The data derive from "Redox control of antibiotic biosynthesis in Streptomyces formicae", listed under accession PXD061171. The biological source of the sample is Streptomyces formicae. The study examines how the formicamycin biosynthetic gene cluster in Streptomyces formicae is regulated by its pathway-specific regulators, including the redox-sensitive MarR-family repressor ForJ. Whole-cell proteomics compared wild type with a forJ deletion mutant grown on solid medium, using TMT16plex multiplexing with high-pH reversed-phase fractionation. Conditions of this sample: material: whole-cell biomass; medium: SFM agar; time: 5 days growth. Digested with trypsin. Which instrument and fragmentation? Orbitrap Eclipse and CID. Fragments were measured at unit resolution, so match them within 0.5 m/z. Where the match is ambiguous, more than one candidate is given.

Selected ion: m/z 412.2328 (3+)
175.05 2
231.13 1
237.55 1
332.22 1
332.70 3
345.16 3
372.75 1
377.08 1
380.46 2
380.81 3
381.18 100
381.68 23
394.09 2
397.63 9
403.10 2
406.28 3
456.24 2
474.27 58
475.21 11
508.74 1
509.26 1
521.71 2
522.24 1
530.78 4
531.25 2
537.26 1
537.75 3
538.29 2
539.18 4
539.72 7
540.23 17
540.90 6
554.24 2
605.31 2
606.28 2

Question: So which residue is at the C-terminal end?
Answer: R (arginine).

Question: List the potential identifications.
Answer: [TMTpro]-RGQDPTTR (prob. 0.90)

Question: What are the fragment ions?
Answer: y1 = 175.05, y4 = 474.27, b4^2+ = 381.18, b7^2+ = 530.78, y4 M+1 = 475.21

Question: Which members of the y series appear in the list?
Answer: y1 and y4.

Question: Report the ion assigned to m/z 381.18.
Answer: m/z 381.18 corresponds to b4^2+, i.e. the first 4 residues (RGQD), charge 2+.